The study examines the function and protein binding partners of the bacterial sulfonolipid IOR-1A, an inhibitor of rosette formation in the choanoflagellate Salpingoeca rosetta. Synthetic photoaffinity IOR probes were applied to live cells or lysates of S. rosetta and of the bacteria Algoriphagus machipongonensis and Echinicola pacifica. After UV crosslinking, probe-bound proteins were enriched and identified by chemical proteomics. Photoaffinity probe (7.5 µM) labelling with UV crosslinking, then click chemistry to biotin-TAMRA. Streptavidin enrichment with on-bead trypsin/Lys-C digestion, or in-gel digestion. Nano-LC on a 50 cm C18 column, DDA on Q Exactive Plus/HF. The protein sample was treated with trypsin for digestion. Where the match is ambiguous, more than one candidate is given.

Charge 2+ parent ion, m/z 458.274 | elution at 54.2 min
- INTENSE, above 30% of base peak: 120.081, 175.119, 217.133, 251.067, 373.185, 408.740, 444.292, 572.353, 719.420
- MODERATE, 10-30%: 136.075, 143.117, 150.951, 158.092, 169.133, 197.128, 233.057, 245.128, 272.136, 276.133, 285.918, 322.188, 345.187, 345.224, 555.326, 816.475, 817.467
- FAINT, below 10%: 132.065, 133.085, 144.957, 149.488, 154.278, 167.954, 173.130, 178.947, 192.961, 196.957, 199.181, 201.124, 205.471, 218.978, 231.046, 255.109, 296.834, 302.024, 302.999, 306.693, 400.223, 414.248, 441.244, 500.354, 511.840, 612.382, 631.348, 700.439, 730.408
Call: VPFQVGIR 0.99
Modifications: none
Chemical formula: C43H70N12O10
Theoretical neutral mass: 914.5338 Da
Intensity explained: 57%
Peak annotations:
  120.08 imm. F
  158.09 y1-NH3
  169.13 a2
  175.12 y1
  197.13 b2
  217.13 PF-CO internal
  245.13 PF internal
  276.13 FQ internal
  345.22 y3
  373.19 PFQ internal
  400.22 y7-NH3(2+)
  408.74 y7(2+)
  444.29 y4
  555.33 y5-NH3
  572.35 y5
  719.42 y6
  816.48 y7